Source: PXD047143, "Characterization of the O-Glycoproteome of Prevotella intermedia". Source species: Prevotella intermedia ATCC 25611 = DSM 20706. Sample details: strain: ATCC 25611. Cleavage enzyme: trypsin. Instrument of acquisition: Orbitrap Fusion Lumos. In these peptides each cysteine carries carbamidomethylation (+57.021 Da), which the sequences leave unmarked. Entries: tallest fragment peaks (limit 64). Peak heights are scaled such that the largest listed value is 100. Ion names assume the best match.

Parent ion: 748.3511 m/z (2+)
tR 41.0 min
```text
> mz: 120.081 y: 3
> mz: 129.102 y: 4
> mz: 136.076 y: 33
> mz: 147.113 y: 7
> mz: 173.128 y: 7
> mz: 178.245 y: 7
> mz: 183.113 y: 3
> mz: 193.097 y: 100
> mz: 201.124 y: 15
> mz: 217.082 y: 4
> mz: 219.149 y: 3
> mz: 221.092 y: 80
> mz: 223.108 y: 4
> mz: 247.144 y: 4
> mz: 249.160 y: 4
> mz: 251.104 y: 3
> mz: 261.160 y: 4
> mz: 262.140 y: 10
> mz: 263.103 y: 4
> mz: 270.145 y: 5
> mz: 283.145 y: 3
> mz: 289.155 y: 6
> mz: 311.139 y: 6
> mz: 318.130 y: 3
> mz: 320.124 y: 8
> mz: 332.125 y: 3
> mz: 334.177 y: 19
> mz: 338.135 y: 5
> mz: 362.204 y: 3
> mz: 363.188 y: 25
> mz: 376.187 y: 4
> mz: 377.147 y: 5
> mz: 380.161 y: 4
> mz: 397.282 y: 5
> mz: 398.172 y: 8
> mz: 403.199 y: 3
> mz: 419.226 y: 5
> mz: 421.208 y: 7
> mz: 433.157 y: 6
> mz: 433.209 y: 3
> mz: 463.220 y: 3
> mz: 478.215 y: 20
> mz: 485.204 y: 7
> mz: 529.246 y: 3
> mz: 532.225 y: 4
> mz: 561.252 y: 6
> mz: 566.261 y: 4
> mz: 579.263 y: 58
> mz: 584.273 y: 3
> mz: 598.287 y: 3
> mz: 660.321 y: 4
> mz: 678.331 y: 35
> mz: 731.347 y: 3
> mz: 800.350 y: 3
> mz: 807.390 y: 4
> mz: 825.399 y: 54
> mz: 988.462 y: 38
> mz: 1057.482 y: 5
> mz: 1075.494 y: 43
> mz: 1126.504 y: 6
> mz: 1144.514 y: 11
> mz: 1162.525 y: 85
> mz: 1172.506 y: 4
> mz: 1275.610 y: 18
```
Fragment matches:
193.10	a2
1162.53	y10
221.09	b2
579.26	y5
825.40	y7
1075.49	y9
988.46	y8
678.33	y6
136.08	imm(Y)
363.19	y3
478.22	y4
334.18	b3
1275.61	y11
201.12	internal-LS
1144.51	y10-H2O
262.14	y2
320.12	internal-SSY-H2O
398.17	internal-SYF
485.20	internal-SSYF
147.11	y1
173.13	internal-LS-CO
421.21	b4
561.25	y5-H2O
433.16	internal-TDTD
311.14	internal-YF
338.14	internal-SSY
1057.48	y9-H2O
217.08	internal-TD
380.16	internal-SYF-H2O
807.39	y7-H2O
129.10	y1-H2O
247.14	internal-FV
660.32	y6-H2O
223.11	internal-SY-CO
529.25	y9-H2O(2+)
183.11	internal-LS-H2O
283.15	internal-YF-CO
463.22	internal-FVTD
403.20	b4-H2O
251.10	internal-SY
120.08	imm(F)
219.15	internal-FV-CO
318.13	internal-TDT
Proposed sequence: GYLSSYFVTDTDK [very strong]
Elemental formula: C68H98N14O24
Bonds covered: 11 of 12
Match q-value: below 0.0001
Neutral mass: 1494.688 Da